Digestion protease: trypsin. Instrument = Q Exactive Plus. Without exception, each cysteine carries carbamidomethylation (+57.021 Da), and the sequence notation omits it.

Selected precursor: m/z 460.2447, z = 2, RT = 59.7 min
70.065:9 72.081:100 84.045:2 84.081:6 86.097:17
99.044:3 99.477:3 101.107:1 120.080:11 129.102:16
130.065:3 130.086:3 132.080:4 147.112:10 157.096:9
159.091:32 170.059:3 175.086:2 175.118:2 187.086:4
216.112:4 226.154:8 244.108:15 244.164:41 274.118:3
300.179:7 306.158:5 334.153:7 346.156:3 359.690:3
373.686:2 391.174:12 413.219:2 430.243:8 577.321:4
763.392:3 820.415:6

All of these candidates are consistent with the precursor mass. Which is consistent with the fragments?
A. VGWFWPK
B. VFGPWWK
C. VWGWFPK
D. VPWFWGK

Best fit: A

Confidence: 99%
Interpreted peaks:
147.112 → y1
244.164 → y2
430.243 → y3
763.392 → y5
820.415 → y6
157.096 → b2
130.086 → y1-17
226.154 → y2-18
413.219 → y3-17
373.686 → y5-17^2
129.102 → a2
216.112 → internal GW-28
244.108 → internal GW
306.158 → internal WF-28
334.153 → internal WF
391.174 → internal GWF
70.065 → Imm-P
72.081 → Imm-V
84.081 → Imm-K-17
101.107 → Imm-K
120.080 → Imm-F
159.091 → Imm-W